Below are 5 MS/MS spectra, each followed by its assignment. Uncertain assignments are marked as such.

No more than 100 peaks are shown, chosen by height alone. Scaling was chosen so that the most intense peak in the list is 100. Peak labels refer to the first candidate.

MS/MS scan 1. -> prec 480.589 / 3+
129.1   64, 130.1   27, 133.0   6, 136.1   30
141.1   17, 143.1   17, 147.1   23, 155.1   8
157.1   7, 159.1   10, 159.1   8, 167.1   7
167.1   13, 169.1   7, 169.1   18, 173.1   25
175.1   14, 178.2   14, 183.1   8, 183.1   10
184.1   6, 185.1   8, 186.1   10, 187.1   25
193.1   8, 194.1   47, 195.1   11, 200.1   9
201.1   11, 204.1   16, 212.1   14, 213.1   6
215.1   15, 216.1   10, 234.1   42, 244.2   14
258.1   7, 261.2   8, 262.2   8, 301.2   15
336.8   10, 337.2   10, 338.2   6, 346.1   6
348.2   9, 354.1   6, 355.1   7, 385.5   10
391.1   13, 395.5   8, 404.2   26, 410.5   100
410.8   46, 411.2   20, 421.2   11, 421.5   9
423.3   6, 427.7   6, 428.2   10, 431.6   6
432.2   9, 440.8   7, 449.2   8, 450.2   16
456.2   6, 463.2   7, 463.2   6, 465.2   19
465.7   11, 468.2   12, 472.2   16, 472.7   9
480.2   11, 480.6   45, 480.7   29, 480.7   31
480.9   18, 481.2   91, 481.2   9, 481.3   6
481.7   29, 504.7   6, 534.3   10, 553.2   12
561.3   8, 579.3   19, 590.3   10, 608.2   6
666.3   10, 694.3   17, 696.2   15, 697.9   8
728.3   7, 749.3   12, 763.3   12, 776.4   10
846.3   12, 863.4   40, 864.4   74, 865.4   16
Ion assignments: y_1 +K at 147.1, y_8 2+ at 472.2, y_1-H2O at 129.1, a_2 at 215.1
First choice: ELS[Phospho]STNKLINIK
How sure: about even, 55%
Other candidates: ELSS[Phospho]TNKLINIK [less likely, 25%]; ELSST[Phospho]NKLINIK [less likely, 15%]
Localization is not certain.

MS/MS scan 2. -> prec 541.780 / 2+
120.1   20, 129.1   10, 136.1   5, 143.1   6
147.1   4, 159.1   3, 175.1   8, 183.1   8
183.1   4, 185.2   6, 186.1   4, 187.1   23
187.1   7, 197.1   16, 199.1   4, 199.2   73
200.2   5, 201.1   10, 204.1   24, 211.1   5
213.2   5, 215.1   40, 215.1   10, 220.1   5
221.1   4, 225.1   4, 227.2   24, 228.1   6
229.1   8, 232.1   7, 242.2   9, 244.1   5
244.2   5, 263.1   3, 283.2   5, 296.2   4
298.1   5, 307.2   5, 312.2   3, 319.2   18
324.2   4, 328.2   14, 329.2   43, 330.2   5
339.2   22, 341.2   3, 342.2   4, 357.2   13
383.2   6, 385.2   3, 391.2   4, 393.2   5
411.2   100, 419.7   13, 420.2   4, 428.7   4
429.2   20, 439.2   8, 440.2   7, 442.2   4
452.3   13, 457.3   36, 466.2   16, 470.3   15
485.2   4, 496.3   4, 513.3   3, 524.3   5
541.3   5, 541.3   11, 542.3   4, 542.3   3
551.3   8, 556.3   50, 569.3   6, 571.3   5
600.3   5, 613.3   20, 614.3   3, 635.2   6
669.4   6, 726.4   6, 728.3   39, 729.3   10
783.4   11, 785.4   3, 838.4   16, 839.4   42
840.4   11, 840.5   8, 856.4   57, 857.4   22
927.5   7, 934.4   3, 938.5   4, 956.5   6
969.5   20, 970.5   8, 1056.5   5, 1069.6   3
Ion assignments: y_1 +K at 147.1, y_2 +T[Phospho] at 328.2, y_4 +DI at 556.3, y_5 +G at 613.3, y_5 2+ at 307.2, y_6 +N[Deamidated] at 728.3, y_7 +K at 856.4, y_8 +I at 969.5, b_2 +II at 227.2, b_4 +KN[Deamidated] at 470.3, y_1-H2O at 129.1, y_7-NH3 at 839.4, b_4-H2O at 452.3, a_2 at 199.2, y_7-H2O 2+ or b_8-H3PO4 2+ at 419.7, y_7-H2O or b_8-H3PO4 at 838.4, y_5 isotope at 614.3, y_6 isotope at 729.3, y_7-NH3 isotope at 840.4, y_7 isotope at 857.4, y_8 isotope at 970.5
First choice: IIKN[Deamidated]GDIT[Phospho]K
How sure: almost certain, 99%
Elemental formula: C44H80N11O18P; Order not fixed by the main ion series: D6-I7

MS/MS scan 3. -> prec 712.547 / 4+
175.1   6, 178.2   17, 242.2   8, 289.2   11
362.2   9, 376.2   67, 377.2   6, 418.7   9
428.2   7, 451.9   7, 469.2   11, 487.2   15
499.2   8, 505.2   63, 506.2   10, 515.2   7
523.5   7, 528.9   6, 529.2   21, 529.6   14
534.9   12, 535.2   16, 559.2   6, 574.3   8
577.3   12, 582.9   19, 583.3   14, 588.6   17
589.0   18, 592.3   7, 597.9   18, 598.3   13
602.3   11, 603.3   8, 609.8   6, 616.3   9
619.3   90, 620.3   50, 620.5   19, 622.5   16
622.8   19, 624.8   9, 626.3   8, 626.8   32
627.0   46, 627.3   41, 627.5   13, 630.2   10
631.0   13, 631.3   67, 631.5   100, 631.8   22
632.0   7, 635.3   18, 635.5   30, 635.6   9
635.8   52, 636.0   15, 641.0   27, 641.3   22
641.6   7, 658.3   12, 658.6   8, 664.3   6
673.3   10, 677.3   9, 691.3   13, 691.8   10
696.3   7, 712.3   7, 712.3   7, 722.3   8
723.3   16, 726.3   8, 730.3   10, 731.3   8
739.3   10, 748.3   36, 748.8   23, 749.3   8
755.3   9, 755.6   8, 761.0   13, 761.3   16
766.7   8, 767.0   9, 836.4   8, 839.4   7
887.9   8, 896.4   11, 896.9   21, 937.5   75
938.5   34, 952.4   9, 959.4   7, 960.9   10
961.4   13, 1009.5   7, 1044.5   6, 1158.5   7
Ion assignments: no assignments
First choice: no confident match

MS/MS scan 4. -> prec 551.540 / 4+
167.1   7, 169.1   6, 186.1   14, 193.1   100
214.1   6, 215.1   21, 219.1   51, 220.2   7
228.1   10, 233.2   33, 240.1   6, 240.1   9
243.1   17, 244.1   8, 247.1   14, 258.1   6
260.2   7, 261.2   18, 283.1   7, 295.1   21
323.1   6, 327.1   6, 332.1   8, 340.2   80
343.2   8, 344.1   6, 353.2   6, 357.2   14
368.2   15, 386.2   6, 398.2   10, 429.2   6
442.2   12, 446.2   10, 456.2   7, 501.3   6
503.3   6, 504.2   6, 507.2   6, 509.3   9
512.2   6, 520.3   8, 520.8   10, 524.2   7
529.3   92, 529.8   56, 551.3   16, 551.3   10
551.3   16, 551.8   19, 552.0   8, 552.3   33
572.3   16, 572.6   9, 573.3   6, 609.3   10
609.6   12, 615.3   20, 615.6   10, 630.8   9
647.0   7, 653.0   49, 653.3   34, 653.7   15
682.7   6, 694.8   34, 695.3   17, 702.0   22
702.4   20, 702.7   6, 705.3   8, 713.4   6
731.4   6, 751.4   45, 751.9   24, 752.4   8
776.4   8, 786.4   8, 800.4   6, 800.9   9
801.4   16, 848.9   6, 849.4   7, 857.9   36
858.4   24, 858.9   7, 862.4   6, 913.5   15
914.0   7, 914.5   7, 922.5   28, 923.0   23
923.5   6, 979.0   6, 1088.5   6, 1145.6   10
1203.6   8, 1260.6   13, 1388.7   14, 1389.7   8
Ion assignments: no assignments
First choice: no reliable match

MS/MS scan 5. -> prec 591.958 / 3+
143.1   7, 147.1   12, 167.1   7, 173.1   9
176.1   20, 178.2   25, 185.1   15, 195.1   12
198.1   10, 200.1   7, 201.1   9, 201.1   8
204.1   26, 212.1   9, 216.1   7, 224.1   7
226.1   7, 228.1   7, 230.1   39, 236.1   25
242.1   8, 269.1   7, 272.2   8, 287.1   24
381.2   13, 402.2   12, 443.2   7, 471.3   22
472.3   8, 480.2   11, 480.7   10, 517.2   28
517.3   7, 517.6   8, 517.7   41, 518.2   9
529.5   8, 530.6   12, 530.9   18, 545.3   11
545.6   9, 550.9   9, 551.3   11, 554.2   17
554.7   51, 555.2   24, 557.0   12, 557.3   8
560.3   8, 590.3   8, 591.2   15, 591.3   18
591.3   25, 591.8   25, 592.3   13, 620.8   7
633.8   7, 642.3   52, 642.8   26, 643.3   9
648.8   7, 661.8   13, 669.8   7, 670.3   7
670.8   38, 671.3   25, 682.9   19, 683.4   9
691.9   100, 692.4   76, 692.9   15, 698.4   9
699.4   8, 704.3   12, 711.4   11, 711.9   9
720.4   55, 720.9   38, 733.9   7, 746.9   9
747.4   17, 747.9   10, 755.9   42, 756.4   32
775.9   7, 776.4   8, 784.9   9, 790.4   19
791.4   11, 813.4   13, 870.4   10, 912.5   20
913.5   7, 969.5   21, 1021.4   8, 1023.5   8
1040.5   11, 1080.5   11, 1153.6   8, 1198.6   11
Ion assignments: y_1 +K at 147.1, y_4 +S[Phospho]IK at 555.2, y_5 +H at 692.4, b_2 +DN at 230.1, b_5 +NPI at 554.2, b_7 +SN[Deamidated] at 756.4, b_8 +N at 870.4, b_9 +V at 969.5, b_2-H2O at 212.1
First choice: DNNPISN[Deamidated]NVIHS[Phospho]IKK
How sure: about even, 40%
Other candidates: DNNPISNN[Deamidated]VIHS[Phospho]IKK [less likely, 25%]; DNN[Deamidated]PISNNVIHS[Phospho]IKK [less likely, 15%]; none of these [less likely, 20%]
Localization is not certain.

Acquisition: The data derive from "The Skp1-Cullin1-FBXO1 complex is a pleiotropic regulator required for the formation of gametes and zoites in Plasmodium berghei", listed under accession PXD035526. Origin (species): Plasmodium berghei anka. Fragments were measured at unit resolution, so match them within 0.5 m/z.